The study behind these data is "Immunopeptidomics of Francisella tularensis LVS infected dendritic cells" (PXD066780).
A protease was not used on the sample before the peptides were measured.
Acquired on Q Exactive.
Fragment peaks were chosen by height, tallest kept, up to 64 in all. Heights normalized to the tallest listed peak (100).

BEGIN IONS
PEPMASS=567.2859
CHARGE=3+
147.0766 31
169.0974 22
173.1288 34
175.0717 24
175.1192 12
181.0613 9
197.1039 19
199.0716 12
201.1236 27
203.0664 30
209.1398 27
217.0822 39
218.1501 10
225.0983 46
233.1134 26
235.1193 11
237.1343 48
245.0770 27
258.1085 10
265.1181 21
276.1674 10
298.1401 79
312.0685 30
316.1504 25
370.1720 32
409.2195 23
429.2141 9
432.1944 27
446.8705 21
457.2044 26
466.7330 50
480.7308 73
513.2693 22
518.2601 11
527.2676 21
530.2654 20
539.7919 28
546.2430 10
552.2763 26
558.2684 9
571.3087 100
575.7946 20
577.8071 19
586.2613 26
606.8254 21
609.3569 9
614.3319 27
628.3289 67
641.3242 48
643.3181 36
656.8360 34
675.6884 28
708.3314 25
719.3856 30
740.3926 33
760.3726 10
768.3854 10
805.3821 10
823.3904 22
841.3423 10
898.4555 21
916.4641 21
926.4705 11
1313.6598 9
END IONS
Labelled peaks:
233.1134 → y2
370.1720 → y3
457.2044 → y4
641.3242 → y6
740.3926 → y7
643.3181 → y12^2
203.0664 → b2
316.1504 → b3
552.2763 → b5
823.3904 → b8
480.7308 → b9^2
530.2654 → b10^2
298.1401 → b3-H2O
708.3314 → b7-H2O
805.3821 → b8-H2O
656.8360 → b13-H2O^2
175.0717 → a2
409.2195 → int ALSH
Assignment: DSLVHSSPHVALSHVD
Estimated confidence: firm
PTMs: none
Monoisotopic mass: 1698.8325 Da
Precursor error: +2.0 ppm
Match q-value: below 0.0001
From protein: Prostaglandin F2 receptor negative regulator (Ptgfrn, Q9WV91)
Position in protein: 337-352
Protein's organism: Mus musculus
Order not fixed by the main ion series: D1-S2, S6-P8, A11-L12, V15-D16